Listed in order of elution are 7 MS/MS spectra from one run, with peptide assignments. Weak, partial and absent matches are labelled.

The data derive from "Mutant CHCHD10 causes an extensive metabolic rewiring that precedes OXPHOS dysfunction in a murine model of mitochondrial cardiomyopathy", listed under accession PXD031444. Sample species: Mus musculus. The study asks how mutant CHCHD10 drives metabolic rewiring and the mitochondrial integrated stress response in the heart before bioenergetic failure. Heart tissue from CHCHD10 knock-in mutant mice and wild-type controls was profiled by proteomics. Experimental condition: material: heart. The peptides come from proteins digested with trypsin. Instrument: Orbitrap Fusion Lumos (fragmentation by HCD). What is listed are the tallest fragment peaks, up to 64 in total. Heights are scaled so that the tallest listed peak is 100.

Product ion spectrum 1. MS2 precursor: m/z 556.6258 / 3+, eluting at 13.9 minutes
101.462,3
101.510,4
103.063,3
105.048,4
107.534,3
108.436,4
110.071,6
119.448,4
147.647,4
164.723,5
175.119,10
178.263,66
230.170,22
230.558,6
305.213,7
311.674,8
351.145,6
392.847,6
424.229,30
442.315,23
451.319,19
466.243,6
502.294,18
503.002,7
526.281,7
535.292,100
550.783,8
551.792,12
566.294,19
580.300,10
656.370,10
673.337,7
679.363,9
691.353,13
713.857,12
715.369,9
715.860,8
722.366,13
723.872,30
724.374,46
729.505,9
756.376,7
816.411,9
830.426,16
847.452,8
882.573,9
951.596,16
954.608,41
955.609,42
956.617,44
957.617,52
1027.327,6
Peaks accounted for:
* 175.119 = y1 +R
* 311.674 = y5²⁺
* 679.363 = y6 +G
* 847.452 = y8 +PA
* 424.229 = y8²⁺
* 551.792 = y11²⁺ +PGT
* 580.300 = y12²⁺ +G
* 566.294 = b3 +(+304.21)-GM(+15.99)G
* 830.426 = y8-NH3
* 466.243 = y9-NH3²⁺
* 502.294 = b3-CH4SO
* 656.370 = b5-CH4SO
* 535.292 = prec-CH4SO³⁺
* 305.213 = tag ion
Possible sequences:
1) (+304.21)-GM(+15.99)GPGTPAGYGR(+14.02)GR 35%
2) something else 65%

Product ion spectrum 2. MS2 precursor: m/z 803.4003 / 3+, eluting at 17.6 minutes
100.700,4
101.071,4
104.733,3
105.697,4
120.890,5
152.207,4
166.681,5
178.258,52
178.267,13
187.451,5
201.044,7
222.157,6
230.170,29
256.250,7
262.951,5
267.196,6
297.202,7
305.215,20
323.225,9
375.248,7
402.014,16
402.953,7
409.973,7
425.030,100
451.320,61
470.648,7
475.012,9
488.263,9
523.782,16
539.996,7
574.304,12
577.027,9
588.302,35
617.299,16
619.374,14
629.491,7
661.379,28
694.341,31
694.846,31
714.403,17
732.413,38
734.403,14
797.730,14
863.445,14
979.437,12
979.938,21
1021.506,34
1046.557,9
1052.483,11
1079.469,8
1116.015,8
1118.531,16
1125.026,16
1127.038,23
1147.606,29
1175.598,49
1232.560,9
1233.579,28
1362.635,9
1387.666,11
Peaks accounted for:
* 451.320 = y1 +K(+304.21)
* 619.374 = y3 +AD(-18.01)
* 734.403 = y4 +D
* 863.445 = y5 +E
* 1021.506 = y7 +GT
* 617.299 = y9²⁺ +PD
* 1362.635 = y10 +E
* 488.263 = b5²⁺
* 1046.557 = b6 +A
* 523.782 = b6²⁺
* 1175.598 = b7 +E
* 588.302 = b7²⁺
* 1387.666 = b9 +PD
* 694.341 = b9²⁺
* 979.437 = b15²⁺
* 1118.531 = y8-H2O
* 1147.606 = a7
* 797.730 = prec-NH3³⁺
* 101.071 = imm Q
* 305.215 = tag ion
* 694.846 = b9²⁺ 13C
* 979.938 = b15²⁺ 13C
Possible sequences:
1) (+304.21)-QREEQAEPDGTEDAD(-18.01)K(+304.21) 85%
2) something else 15%

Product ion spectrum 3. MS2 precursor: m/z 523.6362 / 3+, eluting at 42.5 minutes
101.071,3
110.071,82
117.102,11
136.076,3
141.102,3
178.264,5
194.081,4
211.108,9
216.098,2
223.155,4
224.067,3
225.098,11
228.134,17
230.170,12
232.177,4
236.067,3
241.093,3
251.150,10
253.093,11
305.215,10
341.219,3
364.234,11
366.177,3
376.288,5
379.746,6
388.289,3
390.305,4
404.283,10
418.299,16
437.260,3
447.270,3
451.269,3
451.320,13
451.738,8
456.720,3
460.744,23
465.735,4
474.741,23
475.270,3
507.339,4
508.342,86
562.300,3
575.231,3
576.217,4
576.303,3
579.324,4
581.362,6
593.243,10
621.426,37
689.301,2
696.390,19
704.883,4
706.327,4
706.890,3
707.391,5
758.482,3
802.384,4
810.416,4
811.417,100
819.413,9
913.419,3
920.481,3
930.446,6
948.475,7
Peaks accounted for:
* 451.320 = y1 +K(+304.21)
* 508.342 = y2 +G
* 621.426 = y3 +L
* 758.482 = y4 +H
* 379.746 = y4²⁺
* 437.260 = y5²⁺ +N(+0.98)
* 576.303 = y7²⁺ +YD
* 418.299 = b1 +(+304.21)-L
* 581.362 = b2 +Y
* 696.390 = b3 +D
* 811.417 = b4 +N(+0.98)
* 948.475 = b5 +H
* 474.741 = b5²⁺
* 465.735 = b5-H2O²⁺
* 390.305 = a1
* 920.481 = a5
* 223.155 = int. HL-CO
* 225.098 = int. N(+0.98)H-CO
* 251.150 = int. HL
* 253.093 = int. N(+0.98)H
* 366.177 = int. N(+0.98)HL
* 110.071 = imm H
* 136.076 = imm Y
* 305.215 = tag ion
Possible sequences:
1) (+304.21)-LYDN(+0.98)HLGK(+304.21) 99%

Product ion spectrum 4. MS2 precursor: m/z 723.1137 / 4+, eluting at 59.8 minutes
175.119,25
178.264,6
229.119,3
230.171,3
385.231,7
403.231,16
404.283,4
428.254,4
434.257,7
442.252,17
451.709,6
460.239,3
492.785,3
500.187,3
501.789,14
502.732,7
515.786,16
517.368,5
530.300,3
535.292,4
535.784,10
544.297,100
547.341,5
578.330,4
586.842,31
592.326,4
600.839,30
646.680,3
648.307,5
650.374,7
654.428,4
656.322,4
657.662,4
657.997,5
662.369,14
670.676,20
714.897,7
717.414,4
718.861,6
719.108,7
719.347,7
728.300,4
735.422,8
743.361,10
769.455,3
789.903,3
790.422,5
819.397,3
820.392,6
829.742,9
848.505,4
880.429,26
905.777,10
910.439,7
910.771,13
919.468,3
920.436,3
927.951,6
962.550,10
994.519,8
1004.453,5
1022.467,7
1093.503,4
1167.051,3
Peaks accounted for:
* 175.119 = y1 +R
* 403.231 = y3 +LD
* 880.429 = y7
* 789.903 = y13²⁺
* 657.662 = y17³⁺
* 743.361 = y19³⁺ +QE
* 819.397 = y21³⁺ +ID
* 434.257 = b1 +(+304.21)-E
* 547.341 = b2 +I
* 662.369 = b3 +D
* 790.422 = b4 +Q
* 919.468 = b5 +E
* 829.742 = b19³⁺
* 905.777 = b21³⁺ +LD
* 718.861 = prec-NH3⁴⁺
* 428.254 = int. VSQL
* 657.997 = y17³⁺ 13C
* 719.108 = prec-NH3⁴⁺ 13C
Possible sequences:
1) (+304.21)-EIDQEAAVEVSQLRDPQHDLDR, carrying a sodium ion in place of a proton (+21.982 Da) at an undetermined site 40%
2) something else 60%

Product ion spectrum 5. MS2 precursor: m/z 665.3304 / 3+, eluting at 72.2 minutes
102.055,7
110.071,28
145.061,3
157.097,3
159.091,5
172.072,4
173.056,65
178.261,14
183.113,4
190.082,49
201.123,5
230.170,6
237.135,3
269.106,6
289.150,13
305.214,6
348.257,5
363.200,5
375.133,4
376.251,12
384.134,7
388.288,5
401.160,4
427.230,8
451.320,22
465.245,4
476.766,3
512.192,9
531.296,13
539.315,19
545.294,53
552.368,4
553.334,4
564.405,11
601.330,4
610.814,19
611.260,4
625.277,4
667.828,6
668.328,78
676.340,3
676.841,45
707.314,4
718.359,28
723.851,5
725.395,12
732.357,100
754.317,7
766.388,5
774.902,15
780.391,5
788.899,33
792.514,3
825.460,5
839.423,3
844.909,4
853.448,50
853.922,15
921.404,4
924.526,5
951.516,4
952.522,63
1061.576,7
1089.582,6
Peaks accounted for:
* 190.082 = y2 +GN
* 289.150 = y3 +V
* 376.251 = b1 +(+304.21)-A
* 539.315 = b2 +Y
* 725.395 = b3 +W
* 853.448 = b4 +Q
* 952.522 = b5 +V
* 1089.582 = b6 +H
* 545.294 = b6²⁺
* 610.814 = b7²⁺ +M
* 668.328 = b8²⁺ +D
* 732.357 = b9²⁺ +Q
* 788.899 = b10²⁺ +L
* 172.072 = y2-H2O
* 173.056 = y2-NH3
* 723.851 = b9-NH3²⁺
* 780.391 = b10-NH3²⁺
* 844.909 = b11-NH3²⁺
* 348.257 = a1
* 825.460 = a4
* 924.526 = a5
* 157.097 = int. VG
* 237.135 = int. VH
* 269.106 = int. HM
* 375.133 = int. MDQ
* 384.134 = int. HMD
* 512.192 = int. HMDQ
* 102.055 = imm E
* 110.071 = imm H
* 159.091 = imm W
* 305.214 = tag ion
Possible sequences:
1) (+304.21)-AYWQVHMDQLEVGN 99%

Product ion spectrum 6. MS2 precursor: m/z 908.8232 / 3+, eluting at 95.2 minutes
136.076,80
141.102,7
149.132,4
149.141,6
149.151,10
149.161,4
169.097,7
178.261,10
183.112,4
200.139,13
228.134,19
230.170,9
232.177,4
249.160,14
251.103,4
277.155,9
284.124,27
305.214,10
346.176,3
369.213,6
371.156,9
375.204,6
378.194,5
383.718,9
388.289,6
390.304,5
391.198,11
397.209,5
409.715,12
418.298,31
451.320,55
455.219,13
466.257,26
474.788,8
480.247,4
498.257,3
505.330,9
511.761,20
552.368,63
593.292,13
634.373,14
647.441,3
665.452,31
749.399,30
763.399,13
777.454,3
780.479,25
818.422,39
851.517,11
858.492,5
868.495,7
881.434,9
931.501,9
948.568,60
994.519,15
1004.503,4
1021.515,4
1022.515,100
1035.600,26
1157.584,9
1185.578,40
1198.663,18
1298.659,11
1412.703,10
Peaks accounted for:
* 451.320 = y1 +K(+304.21)
* 552.368 = y2 +T
* 665.452 = y3 +L
* 780.479 = y4 +D
* 851.517 = y5 +A
* 948.568 = y6 +P
* 474.788 = y6²⁺
* 1035.600 = y7 +S
* 1198.663 = y8 +Y
* 418.298 = b1 +(+304.21)-I
* 505.330 = b2 +S
* 634.373 = b3 +E
* 749.399 = b4 +D
* 1022.515 = b6 +C(+57.02)L
* 1185.578 = b7 +Y
* 1298.659 = b8 +L
* 1412.703 = b9 +N
* 647.441 = y3-H2O
* 1004.503 = b6-H2O
* 390.304 = a1
* 994.519 = a6
* 1157.584 = a7
* 141.102 = int. PA-CO
* 169.097 = int. PA
* 200.139 = int. LN-CO
* 228.134 = int. LN
* 249.160 = int. LY-CO
* 251.103 = int. YS
* 277.155 = int. LY
* 284.124 = int. PAD
* 371.156 = int. SPAD
* 391.198 = int. YLN
* 397.209 = int. PADL
* 498.257 = int. PADLT
* 136.076 = imm Y
* 305.214 = tag ion
Possible sequences:
1) (+304.21)-ISEDC(+57.02)LYLNIYSPADLTK(+304.21) selected as M+1 99%

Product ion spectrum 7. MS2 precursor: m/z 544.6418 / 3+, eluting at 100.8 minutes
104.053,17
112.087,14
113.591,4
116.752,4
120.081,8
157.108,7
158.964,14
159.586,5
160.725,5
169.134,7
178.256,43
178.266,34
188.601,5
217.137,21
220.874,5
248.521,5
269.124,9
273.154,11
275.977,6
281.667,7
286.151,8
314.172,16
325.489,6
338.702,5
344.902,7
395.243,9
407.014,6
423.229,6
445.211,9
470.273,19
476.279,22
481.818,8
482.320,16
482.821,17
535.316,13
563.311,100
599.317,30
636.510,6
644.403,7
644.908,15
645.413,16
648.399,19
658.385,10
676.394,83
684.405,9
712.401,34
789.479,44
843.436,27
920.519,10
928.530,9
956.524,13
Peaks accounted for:
* 286.151 = y2 +E(-18.01)R
* 470.273 = y4 +AL
* 599.317 = y5 +E
* 712.401 = y6 +L
* 843.436 = y7 +M
* 956.524 = y8 +I
* 476.279 = b2 +(+304.21)-GN
* 563.311 = b3 +S
* 676.394 = b4 +I
* 789.479 = b5 +I
* 920.519 = b6 +M
* 157.108 = y1-H2O
* 269.124 = y2-NH3
* 658.385 = b4-H2O
* 648.399 = a4
* 314.172 = int. LEA
* 445.211 = int. MLEA
* 104.053 = imm M
* 112.087 = imm R-NH3
Possible sequences:
1) (+304.21)-GNSIIMLEALE(-18.01)R 75%
2) something else 25%